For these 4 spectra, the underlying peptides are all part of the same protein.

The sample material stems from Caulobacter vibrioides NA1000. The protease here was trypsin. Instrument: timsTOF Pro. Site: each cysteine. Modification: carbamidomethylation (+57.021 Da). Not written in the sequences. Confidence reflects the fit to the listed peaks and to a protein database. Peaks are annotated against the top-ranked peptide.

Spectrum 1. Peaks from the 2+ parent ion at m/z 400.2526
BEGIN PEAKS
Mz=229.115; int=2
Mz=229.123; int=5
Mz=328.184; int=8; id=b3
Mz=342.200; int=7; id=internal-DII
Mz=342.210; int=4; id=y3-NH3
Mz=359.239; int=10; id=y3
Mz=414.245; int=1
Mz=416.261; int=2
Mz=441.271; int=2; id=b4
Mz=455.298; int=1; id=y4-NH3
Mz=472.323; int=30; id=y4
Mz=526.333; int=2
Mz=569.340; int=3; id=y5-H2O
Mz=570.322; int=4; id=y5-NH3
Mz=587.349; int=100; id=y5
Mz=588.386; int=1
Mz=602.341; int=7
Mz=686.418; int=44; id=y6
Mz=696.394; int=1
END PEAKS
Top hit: IVDIIAR (99%)

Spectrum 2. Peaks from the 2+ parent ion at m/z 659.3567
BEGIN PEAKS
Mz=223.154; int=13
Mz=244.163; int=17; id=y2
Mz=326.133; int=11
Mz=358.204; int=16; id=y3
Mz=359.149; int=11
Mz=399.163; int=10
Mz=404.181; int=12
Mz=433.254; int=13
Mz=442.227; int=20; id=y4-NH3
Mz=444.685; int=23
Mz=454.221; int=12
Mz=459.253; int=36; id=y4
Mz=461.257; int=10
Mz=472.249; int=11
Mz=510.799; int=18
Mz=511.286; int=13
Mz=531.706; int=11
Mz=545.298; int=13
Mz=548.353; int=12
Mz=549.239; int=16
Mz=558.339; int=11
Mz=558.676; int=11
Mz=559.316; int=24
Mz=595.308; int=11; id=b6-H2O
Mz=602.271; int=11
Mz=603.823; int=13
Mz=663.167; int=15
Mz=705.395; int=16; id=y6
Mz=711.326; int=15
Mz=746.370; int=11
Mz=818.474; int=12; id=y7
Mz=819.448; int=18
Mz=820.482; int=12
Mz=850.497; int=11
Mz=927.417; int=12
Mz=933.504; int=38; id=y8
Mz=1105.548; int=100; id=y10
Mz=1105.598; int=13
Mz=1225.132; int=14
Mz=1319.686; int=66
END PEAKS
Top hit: LVGDDLFVTNPK (99%)

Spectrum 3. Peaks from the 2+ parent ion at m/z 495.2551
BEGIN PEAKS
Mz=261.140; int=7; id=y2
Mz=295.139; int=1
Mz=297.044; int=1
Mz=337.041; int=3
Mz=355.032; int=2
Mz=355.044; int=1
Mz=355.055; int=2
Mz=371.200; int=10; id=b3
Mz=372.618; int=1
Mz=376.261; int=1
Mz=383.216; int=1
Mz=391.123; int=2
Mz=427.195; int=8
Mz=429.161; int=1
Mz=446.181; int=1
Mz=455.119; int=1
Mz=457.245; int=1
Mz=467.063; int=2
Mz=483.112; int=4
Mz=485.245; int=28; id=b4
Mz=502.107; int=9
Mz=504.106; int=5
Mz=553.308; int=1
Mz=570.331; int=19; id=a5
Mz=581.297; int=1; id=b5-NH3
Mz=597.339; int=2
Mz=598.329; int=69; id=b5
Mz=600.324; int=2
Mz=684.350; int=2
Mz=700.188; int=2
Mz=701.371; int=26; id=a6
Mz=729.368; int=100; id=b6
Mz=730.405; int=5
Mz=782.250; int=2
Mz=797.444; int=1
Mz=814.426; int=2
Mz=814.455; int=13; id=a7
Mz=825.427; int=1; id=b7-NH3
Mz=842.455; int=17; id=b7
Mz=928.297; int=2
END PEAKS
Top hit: RVDNLMIE (99%)

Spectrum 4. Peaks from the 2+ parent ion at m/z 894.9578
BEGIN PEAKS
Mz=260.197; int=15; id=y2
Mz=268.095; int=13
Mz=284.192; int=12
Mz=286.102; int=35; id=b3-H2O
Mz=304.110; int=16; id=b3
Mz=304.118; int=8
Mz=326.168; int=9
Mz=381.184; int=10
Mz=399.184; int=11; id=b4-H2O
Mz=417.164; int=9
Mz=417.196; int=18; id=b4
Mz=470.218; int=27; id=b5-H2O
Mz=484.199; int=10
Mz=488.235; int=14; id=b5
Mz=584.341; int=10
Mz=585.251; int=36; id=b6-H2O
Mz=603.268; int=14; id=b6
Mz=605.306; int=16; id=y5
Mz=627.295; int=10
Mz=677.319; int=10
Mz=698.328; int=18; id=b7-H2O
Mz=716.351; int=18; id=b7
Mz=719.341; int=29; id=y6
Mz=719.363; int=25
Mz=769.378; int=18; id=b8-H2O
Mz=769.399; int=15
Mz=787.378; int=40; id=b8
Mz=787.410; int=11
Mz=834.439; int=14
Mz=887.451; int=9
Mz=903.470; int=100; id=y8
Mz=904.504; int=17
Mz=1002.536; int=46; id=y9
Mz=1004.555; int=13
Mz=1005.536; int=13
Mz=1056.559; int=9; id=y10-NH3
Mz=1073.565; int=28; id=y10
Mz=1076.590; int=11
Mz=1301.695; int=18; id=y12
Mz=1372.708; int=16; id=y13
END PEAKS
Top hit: DSTIADLAVALNCGQIK (99%)

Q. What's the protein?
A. Enolase (eno, B8GW68).

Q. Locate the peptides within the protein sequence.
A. IVDIIAR (4-10), RVDNLMIE (89-96), LVGDDLFVTNPK (309-320), DSTIADLAVALNCGQIK (372-388).

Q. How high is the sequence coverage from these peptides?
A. Of the 426 residues in the protein, the peptides cover 44, or 10%.